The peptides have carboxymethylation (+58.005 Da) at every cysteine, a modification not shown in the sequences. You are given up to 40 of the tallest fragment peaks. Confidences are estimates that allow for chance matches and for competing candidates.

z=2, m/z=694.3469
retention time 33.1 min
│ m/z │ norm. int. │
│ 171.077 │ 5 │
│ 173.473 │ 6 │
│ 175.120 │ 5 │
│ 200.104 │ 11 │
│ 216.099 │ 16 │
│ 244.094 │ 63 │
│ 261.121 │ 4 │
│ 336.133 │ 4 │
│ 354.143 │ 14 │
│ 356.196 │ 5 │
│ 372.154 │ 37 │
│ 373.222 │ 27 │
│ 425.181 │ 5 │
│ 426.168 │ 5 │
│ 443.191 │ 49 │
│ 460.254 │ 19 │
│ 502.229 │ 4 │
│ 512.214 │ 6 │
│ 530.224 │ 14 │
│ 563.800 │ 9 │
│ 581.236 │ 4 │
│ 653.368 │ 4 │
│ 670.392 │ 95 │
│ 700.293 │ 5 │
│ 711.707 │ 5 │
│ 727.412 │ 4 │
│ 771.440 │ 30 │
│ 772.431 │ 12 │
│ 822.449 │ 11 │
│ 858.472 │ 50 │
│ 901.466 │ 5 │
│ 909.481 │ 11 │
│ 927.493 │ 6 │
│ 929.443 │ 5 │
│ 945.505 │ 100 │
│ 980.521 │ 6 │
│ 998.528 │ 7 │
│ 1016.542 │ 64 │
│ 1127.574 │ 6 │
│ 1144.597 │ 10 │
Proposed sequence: (+27.99)-SGAQASSTPLSPTR
Confidence: 0.70
Other contenders: S(+27.99)GAQASSTPLSPTR (prob. 0.15)
Positional isomers that this scan does not fully resolve.
Measured neutral mass: 1386.679 Da
Labelled peaks (top candidate):
945.505 y9+
670.392 y6+
1016.542 y10+
244.094 b3+
858.472 y8+
443.191 b5+
372.154 b4+
771.440 y7+
373.222 y3+
460.254 y4+
216.099 a3+
530.224 b6+
354.143 b4-H2O+
200.104 AQ internal
1144.597 y11+
563.800 y11-H2O++
998.528 y10-H2O+
927.493 y9-H2O+
512.214 b6-H2O+
1127.574 y11-NH3+
426.168 b5-NH3+
175.120 y1+
356.196 y3-NH3+
700.293 b8-H2O+
425.181 b5-H2O+
653.368 y6-NH3+
502.229 a6+

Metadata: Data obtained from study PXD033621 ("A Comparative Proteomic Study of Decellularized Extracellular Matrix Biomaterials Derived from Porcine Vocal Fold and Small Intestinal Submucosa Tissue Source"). The sample was obtained from Sus scrofa. Sample conditions: material: vocal fold; treatment: decellularized. The protease used was trypsin. Data were collected on Orbitrap Fusion.